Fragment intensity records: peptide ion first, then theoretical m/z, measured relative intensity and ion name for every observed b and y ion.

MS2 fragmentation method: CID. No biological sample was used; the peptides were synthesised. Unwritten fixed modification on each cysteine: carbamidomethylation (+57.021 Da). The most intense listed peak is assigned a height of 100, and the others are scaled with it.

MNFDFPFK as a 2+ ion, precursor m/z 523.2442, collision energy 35
147.113	1	y1
246.091	33	b2
294.181	3	y2
391.234	22	y3
393.159	11	b3
400.703	2	y6^2
457.724	4	y7^2
508.186	13	b4
538.302	26	y4
653.329	26	y5
655.254	8	b5
752.307	1	b6
800.398	100	y6
899.376	4	b7
914.441	41	y7

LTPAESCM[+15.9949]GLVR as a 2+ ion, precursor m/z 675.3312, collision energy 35
215.139	1	b2
274.187	1	y2
312.192	1	b3
376.183	1	y6^2
383.229	1	b4
387.271	1	y3
419.699	1	y7^2
444.293	1	y4
484.220	1	y8^2
512.271	1	b5
519.739	1	y9^2
568.265	100	y10^2
591.328	1	y5
599.304	1	b6
618.789	2	y11^2
751.359	1	y6
759.334	1	b7
838.391	3	y7
906.370	1	b8
963.391	1	b9
967.434	2	y8
1038.471	1	y9
1076.475	1	b10
1135.523	4	y10
1175.543	1	b11
1236.571	1	y11

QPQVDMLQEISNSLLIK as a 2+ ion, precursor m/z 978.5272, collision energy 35
354.177	1	b3
373.281	13	y3
444.282	1	y8^2
453.246	2	b4
486.365	8	y4
568.273	1	b5
573.397	13	y5
629.374	2	y11^2
687.440	21	y6
699.313	2	b6
752.408	1	y13^2
774.472	100	y7
801.942	1	y14^2
812.397	7	b7
865.971	4	y15^2
887.556	41	y8
914.498	7	y16^2
940.456	5	b8
1016.599	53	y9
1069.498	4	b9
1144.657	66	y10
1182.582	9	b10
1257.741	35	y11
1269.614	2	b11
1383.657	1	b12
1388.782	30	y12
1470.689	1	b13
1503.809	29	y13
1583.773	2	b14
1602.877	6	y14
1696.857	4	b15
1730.936	13	y15
1809.942	3	b16
1827.988	1	y16

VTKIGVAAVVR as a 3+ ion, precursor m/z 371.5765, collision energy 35
137.597	1	y2^2
175.119	10	y1
187.132	4	y3^2
201.123	9	b2
222.650	8	y4^2
250.166	1	b5^2
258.169	16	y5^2
274.187	23	y2
299.700	8	b6^2
307.703	1	y6^2
329.218	2	b3
335.218	11	b7^2
336.214	1	y7^2
373.256	1	y3
392.756	1	y8^2
420.271	4	b9^2
442.302	1	b4
444.293	30	y4
456.803	37	y9^2
469.805	1	b10^2
499.324	7	b5
507.327	100	y10^2
515.330	15	y5
598.392	14	b6
614.398	1	y6
669.429	7	b7
671.420	2	y7
740.466	4	b8
784.504	2	y8
839.535	1	b9

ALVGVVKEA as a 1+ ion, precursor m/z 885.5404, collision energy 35
284.197	1	b3
341.218	11	b4
347.193	13	y3
440.287	44	b5
446.261	14	y4
539.355	37	b6
545.329	2	y5
602.351	11	y6
667.450	9	b7
701.419	9	y7
796.493	100	b8
814.503	2	y8

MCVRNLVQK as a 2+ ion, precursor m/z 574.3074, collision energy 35
244.166	3	y4^2
275.171	15	y2
292.078	5	b2
301.187	2	y5^2
331.149	1	b5^2
374.240	11	y3
379.238	2	y6^2
387.691	4	b6^2
391.147	2	b3
428.772	5	y7^2
487.324	3	y4
501.255	10	b8^2
508.787	9	y8^2
547.248	8	b4
601.367	6	y5
661.291	4	b5
757.468	6	y6
774.375	24	b6
856.536	9	y7
873.443	100	b7
1001.502	50	b8
1016.567	2	y8

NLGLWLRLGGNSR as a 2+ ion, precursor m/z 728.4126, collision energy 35
228.134	33	b2
262.151	8	y2
285.156	67	b3
302.164	2	y6^2
376.194	10	y3
380.215	5	y7^2
398.240	27	b4
427.256	4	b7^2
433.215	26	y4
490.237	56	y5
512.309	63	b9^2
529.796	9	y9^2
584.319	30	b5
586.338	35	y10^2
603.321	100	y6
614.849	42	y11^2
641.357	10	b12^2
671.391	39	y12^2
697.403	63	b6
759.422	28	y7
853.504	61	b7
872.506	37	y8
966.588	19	b8
1023.610	24	b9
1058.585	45	y9
1080.631	8	b10
1171.669	3	y10
1194.674	24	b11
1228.691	3	y11
1281.706	61	b12

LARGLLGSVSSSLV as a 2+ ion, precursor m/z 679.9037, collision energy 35
231.170	9	y2
318.202	4	y3
341.224	6	b7^2
341.230	6	b3
398.251	2	b4
405.234	5	y4
434.274	4	b9^2
477.790	10	b10^2
492.266	25	y5
511.335	29	b5
521.306	4	b11^2
564.822	53	b12^2
587.843	3	y12^2
591.335	11	y6
621.364	100	b13^2
623.362	3	y13^2
624.419	52	b6
681.441	1	b7
735.388	20	y8
768.473	22	b8
848.472	19	y9
867.541	90	b9
954.573	30	b10
961.556	1	y10
1018.578	6	y11
1041.605	27	b11
1128.637	43	b12
1174.679	3	y12
1241.721	3	b13
1245.716	1	y13

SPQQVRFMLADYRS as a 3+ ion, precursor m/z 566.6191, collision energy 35
185.092	5	b2
213.111	1	y3^2
262.151	1	y2
270.624	1	y4^2
306.143	2	y5^2
313.151	3	b3
348.693	16	b6^2
362.685	5	y6^2
422.227	12	b7^2
425.214	100	y3
428.205	2	y7^2
441.209	16	b4
487.747	32	b8^2
501.739	3	y8^2
540.241	50	y4
540.278	50	b5
544.289	50	b9^2
579.790	40	y9^2
579.808	40	b10^2
611.278	61	y5
629.324	26	y10^2
637.322	61	b11^2
693.353	81	y11^2
696.379	8	b6
718.853	1	b12^2
724.362	40	y6
757.383	82	y12^2
796.904	12	b13^2
805.909	4	y13^2
843.447	7	b7
855.403	5	y7
974.488	9	b8
1002.471	5	y8
1087.572	1	b9
1158.572	1	y9
1158.609	1	b10